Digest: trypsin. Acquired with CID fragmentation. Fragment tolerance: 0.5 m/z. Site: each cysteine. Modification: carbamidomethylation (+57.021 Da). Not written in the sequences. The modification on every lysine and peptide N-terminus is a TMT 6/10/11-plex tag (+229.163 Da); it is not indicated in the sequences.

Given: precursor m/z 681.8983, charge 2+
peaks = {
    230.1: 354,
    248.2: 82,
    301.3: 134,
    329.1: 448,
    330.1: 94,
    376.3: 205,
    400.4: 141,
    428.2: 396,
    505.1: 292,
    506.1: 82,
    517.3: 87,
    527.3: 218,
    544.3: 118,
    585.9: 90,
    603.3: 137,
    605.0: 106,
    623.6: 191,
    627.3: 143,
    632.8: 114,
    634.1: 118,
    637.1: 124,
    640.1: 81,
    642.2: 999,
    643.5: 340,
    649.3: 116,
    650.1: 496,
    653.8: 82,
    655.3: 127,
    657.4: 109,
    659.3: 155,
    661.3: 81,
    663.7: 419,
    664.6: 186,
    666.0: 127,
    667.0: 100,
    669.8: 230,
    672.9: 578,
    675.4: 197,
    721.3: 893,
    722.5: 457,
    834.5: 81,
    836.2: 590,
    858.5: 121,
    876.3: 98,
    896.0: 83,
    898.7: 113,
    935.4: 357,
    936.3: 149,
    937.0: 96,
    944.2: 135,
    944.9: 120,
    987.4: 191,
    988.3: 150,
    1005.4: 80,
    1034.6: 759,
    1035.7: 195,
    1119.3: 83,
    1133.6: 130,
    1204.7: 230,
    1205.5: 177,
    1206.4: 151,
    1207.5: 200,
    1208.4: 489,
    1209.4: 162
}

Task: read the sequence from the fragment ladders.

A neutral mass of 1361.782 Da follows from the precursor at m/z 681.8983 with charge 2+.

The y-ion series, read from the C-terminus, with a start of 19.018 (water plus a proton):
y1 376.3: +357.3 = K(+229.16)
y2 505.1: +128.8 = E
y4 721.3: +216.2 = perhaps D + T, or E + S (order unknown)
y5 836.2: +114.9 = D
y6 935.4: +99.2 = V
y7 1034.6: +99.2 = V
From: last y ion; to: whole peptide (MH+); difference: 328.2 = V with the terminal +229.16

Reading the b ions from the N-terminus, with a proton (1.007) as the start:
b1 329.1: +328.1 = V with the terminal +229.16
b2 428.2: +99.1 = V
b3 527.3: +99.1 = V
b4 642.2: +114.9 = D
b ion 987.4: +345.2 = an unassigned stretch
From the final b ion to the full peptide (MH+, water subtracted): 357.4 = K(+229.16)

Together the steps give VVVD{216.2}EK, with each open stretch written as its mass.

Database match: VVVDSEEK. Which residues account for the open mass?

216.2 = SE (calculated 216.075)
Its calculated mass is 1361.781 Da, and the precursor gives 1361.782.

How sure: very high, 99%
Interpreted peaks: b1 329.1; y1 376.3; b2 428.2; y2 505.1; y2 13C 506.1; b3 527.3; b4 642.2; p-H2O^2 672.9; y4 721.3; y5 836.2; y6 935.4; y6 13C 936.3; b7 987.4; b7 13C 988.3; y7 1034.6; y7 13C 1035.7